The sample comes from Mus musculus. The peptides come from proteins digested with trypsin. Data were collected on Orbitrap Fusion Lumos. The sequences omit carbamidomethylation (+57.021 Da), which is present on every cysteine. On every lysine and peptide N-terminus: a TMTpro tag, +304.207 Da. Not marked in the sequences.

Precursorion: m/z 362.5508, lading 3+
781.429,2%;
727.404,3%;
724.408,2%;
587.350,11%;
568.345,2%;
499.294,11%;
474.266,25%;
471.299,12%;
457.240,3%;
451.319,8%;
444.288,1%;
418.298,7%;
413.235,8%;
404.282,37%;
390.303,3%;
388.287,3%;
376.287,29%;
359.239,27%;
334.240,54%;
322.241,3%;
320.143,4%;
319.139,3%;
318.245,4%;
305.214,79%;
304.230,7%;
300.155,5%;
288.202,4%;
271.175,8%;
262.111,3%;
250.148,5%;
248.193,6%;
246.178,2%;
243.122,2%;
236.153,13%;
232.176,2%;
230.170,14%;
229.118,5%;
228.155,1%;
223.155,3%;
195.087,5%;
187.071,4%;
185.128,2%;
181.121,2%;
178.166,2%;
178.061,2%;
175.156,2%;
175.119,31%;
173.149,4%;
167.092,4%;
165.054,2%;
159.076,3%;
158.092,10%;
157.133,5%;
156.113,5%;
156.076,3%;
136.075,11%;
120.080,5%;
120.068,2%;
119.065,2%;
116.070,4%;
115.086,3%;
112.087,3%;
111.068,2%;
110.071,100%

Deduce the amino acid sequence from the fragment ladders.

The precursor's neutral mass is 1084.631 Da, given m/z 362.5508 and charge 3+.

With water plus a proton (19.018) as the starting point, the y ladder from the C-terminus reads:
y1 175.119: +156.101 = R
y2 288.202: +113.083 = L/I
y3 359.239: +71.037 = A
y4 474.266: +115.027 = D
y5 587.350: +113.084 = L/I
y6 724.408: +137.058 = H
MH+ minus the last y ion: 361.23 = G with the terminal +304.21

b series, reading in from the N-terminus, initial value a proton (1.007):
b2 499.294: +498.287 = a gap that may be G + H, after taking off the terminal +304.21 (this step gives no order)
b4 727.404: +228.110 = a gap that may be D + L/I, or E + V, or M + P (this step gives no order)
Last b -> MH+ - H2O (whole peptide): 340.22 = an open gap

Assigned peptide GHIDALR, theoretical mass 1084.631 Da. The steps do not tell L from I, so the letters chosen there are not shown by the ladders.

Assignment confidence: 99%
What each peak is:
- y1, 175.119
- y2, 288.202
- y3, 359.239
- y4, 474.266
- y5, 587.350
- y6, 724.408
- b2, 499.294
- b2++, 250.148
- b4, 727.404
- y1-NH3, 158.092
- y2-NH3, 271.175
- y4-NH3, 457.240
- a1, 334.240
- a2, 471.299
- int(AL-CO), 157.133
- int(DA-CO), 159.076
- int(AL), 185.128
- int(DA), 187.071
- int(ID), 229.118
- int(IDA), 300.155
- H immonium, 110.071
- R-NH3 immonium, 112.087
- intact tag, 305.214